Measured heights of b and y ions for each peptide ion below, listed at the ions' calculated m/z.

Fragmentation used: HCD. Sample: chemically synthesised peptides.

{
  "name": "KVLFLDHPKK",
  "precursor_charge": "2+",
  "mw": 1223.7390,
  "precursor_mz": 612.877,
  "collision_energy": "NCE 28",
  "mz_array": [147.113, 228.171, 275.208, 341.255, 372.261, 488.323, 499.295, 509.319, 539.824, 548.829, 601.407, 624.346, 716.434, 737.430, 853.493, 884.499, 950.546, 997.583, 1078.641, 1096.651],
  "intensity_array": [11, 26, 11, 23, 54, 9, 17, 51, 37, 23, 6, 17, 37, 29, 34, 54, 6, 100, 9, 34],
  "annotation": ["y1", "b2", "y2", "b3", "y3", "b4", "y8^2", "y4", "b9^2", "y9^2", "b5", "y5", "b6", "y6", "b7", "y7", "b8", "y8", "b9", "y9"]
}

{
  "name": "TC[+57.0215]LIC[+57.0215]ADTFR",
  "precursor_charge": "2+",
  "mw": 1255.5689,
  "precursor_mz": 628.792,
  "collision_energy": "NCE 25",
  "mz_array": [175.119, 262.086, 322.187, 375.170, 423.235, 488.254, 498.253, 538.262, 578.268, 609.299, 648.284, 719.321, 769.330, 882.414, 995.498, 1155.529],
  "intensity_array": [3, 61, 1, 59, 6, 17, 3, 8, 12, 17, 2, 1, 100, 76, 82, 2],
  "annotation": ["y1", "b2", "y2", "b3", "y3", "b4", "y8^2", "y4", "y9^2", "y5", "b5", "b6", "y6", "y7", "y8", "y9"]
}

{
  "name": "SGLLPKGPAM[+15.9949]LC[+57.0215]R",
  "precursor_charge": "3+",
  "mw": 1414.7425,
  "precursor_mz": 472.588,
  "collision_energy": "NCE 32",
  "mz_array": [145.061, 175.119, 258.145, 335.150, 371.229, 382.183, 410.694, 448.234, 474.741, 523.268, 579.810, 595.269, 636.352, 653.398, 664.862, 666.306, 763.359, 820.380, 948.475, 1045.528],
  "intensity_array": [10, 6, 47, 4, 2, 4, 5, 9, 32, 100, 20, 4, 2, 2, 3, 3, 11, 50, 7, 4],
  "annotation": ["b2", "y1", "b3", "y2", "b4", "y6^2", "y7^2", "y3", "y8^2", "y9^2", "y10^2", "y4", "y11^2", "b7", "y12^2", "y5", "y6", "y7", "y8", "y9"]
}

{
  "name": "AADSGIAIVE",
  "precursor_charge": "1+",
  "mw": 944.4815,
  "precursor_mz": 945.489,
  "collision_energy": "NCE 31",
  "mz_array": [143.081, 247.129, 258.108, 345.140, 402.162, 431.250, 515.246, 586.283, 699.367, 798.436],
  "intensity_array": [4, 18, 6, 7, 42, 3, 65, 100, 24, 4],
  "annotation": ["b2", "y2", "b3", "b4", "b5", "y4", "b6", "b7", "b8", "b9"]
}

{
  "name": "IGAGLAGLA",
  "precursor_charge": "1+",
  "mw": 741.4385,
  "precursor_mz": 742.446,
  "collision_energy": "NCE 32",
  "mz_array": [171.113, 203.139, 242.150, 260.160, 299.171, 331.198, 412.255, 444.282, 483.293, 501.303, 540.314, 572.340, 629.362, 653.398],
  "intensity_array": [13, 5, 38, 4, 100, 7, 39, 4, 26, 3, 43, 3, 2, 11],
  "annotation": ["b2", "y2", "b3", "y3", "b4", "y4", "b5", "y5", "b6", "y6", "b7", "y7", "y8", "b8"]
}

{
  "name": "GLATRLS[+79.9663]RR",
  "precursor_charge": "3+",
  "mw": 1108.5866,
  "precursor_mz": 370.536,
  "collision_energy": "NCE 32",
  "mz_array": [166.114, 171.113, 175.119, 242.150, 331.220, 384.205, 434.729, 470.248, 499.299],
  "intensity_array": [3, 43, 100, 2, 3, 3, 14, 64, 2],
  "annotation": ["y2^2", "b2", "y1", "b3", "y2", "y5^2", "y6^2", "y7^2", "b5"]
}

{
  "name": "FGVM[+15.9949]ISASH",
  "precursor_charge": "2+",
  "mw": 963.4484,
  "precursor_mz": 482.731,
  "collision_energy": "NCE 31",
  "mz_array": [156.077, 205.097, 243.109, 304.166, 314.146, 331.152, 380.687, 401.178, 451.201, 514.262, 661.297, 817.387],
  "intensity_array": [100, 64, 36, 29, 29, 39, 37, 85, 26, 78, 85, 64],
  "annotation": ["y1", "b2", "y2", "b3", "y3", "y6^2", "y7^2", "y4", "b4", "y5", "y6", "y8"]
}

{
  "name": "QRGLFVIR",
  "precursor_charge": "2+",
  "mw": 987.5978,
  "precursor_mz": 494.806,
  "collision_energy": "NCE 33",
  "mz_array": [175.119, 285.167, 288.203, 387.271, 430.777, 455.272, 534.340, 602.341, 647.424, 701.409, 704.445, 814.493],
  "intensity_array": [100, 9, 15, 13, 5, 6, 26, 24, 5, 44, 43, 23],
  "annotation": ["y1", "b2", "y2", "y3", "y7^2", "b4", "y4", "b5", "y5", "b6", "y6", "b7"]
}

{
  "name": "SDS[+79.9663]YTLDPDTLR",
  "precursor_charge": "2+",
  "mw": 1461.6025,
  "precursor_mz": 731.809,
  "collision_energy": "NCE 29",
  "mz_array": [175.119, 288.203, 370.065, 389.251, 601.330, 716.357, 829.441, 930.489, 1093.552],
  "intensity_array": [7, 4, 12, 12, 100, 54, 41, 70, 24],
  "annotation": ["y1", "y2", "b3", "y3", "y5", "y6", "y7", "y8", "y9"]
}

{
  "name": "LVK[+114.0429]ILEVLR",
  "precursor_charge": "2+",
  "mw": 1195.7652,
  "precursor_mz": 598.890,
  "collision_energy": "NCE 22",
  "mz_array": [175.119, 213.160, 288.203, 387.271, 455.298, 492.814, 516.314, 542.348, 568.382, 629.398, 681.466, 742.482, 810.508, 909.577, 984.620, 1022.661],
  "intensity_array": [9, 15, 10, 8, 37, 100, 18, 17, 17, 35, 13, 61, 7, 8, 36, 10],
  "annotation": ["y1", "b2", "y2", "y3", "b3", "y7^2", "y4", "y8^2", "b4", "y5", "b5", "y6", "b6", "b7", "y7", "b8"]
}

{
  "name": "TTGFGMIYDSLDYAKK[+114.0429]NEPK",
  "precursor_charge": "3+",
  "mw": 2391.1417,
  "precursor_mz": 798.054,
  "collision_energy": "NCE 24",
  "mz_array": [147.113, 203.103, 244.166, 260.124, 407.193, 595.254, 660.351, 703.867, 729.389, 761.381, 842.912, 899.455, 928.521, 964.975, 993.485, 1067.020, 1091.584, 1095.530, 1146.054, 1206.611],
  "intensity_array": [2, 18, 4, 5, 3, 3, 3, 4, 4, 8, 36, 41, 3, 19, 73, 17, 3, 100, 6, 3],
  "annotation": ["y1", "b2", "y2", "b3", "b4", "b6", "y10^2", "y11^2", "y5", "y12^2", "y13^2", "y14^2", "y7", "y15^2", "y16^2", "y17^2", "y8", "y18^2", "y19^2", "y9"]
}

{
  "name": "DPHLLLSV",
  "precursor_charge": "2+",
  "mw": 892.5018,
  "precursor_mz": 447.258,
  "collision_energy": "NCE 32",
  "mz_array": [118.086, 205.118, 350.146, 463.230, 576.314, 689.398, 776.430],
  "intensity_array": [74, 100, 34, 46, 64, 24, 6],
  "annotation": ["y1", "y2", "b3", "b4", "b5", "b6", "b7"]
}